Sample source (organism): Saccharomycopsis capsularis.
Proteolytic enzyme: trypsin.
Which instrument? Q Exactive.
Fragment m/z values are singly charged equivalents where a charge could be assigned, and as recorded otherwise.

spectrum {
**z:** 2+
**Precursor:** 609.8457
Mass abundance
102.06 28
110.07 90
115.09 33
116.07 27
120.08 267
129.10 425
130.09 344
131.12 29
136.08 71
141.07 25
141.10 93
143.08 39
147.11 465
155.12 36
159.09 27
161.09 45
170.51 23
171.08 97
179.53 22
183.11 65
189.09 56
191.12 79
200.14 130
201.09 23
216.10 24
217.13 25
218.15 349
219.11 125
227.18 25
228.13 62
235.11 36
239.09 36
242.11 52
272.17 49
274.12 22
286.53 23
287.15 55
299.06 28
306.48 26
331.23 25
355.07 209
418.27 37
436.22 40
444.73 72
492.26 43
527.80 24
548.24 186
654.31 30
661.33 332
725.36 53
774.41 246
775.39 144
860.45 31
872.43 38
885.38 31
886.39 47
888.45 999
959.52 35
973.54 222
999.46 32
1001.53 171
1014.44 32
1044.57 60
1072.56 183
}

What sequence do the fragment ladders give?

Precursor (2+) at m/z 609.8457: neutral mass 1217.677 Da.

y series read C-terminus first; origin at water plus a proton (19.018):
y1 147.11: +128.09 = K
y2 218.15: +71.04 = A
y3 331.23: +113.08 = L/I
Taking the last y ion from MH+ leaves 887.45 = a gap, left open

b series from the N-terminal end, starting value H+ (1.007):
b(n) 548.24: +547.23 = a gap, left open
b(n) 661.33: +113.09 = L/I
b(n) 774.41: +113.08 = L/I
b(n) 888.45: +114.04 = N
b(n) 1001.53: +113.08 = L/I
b(n) 1072.56: +71.03 = A
The last b ion falls 128.11 short of MH+ minus water, which corresponds to K

The steps fix {547.23}LLNLAK, where a mass stands for residues that they leave open. I and L are not distinguished.

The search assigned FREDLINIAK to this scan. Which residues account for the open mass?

547.23: FRED, 547.239 by calculation
The whole peptide comes to 1217.677 Da, against 1217.677 measured.

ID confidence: 0.98
Identified fragments: imm. E 102.06; imm. F 120.08; y1-H2O 129.10; y1-NH3 130.09; y1 147.11; y2-H2O 200.14; y2 218.15; int LI 227.18; int IN 228.13; b2-NH3 287.15; y3 331.23; b7-NH3++ 436.22; b7++ 444.73; y9-NH3++ 527.80; b4 548.24; b5 661.33; b6 774.41; a7 860.45; b7 888.45; a8 973.54; b8 1001.53; a9 1044.57; b9 1072.56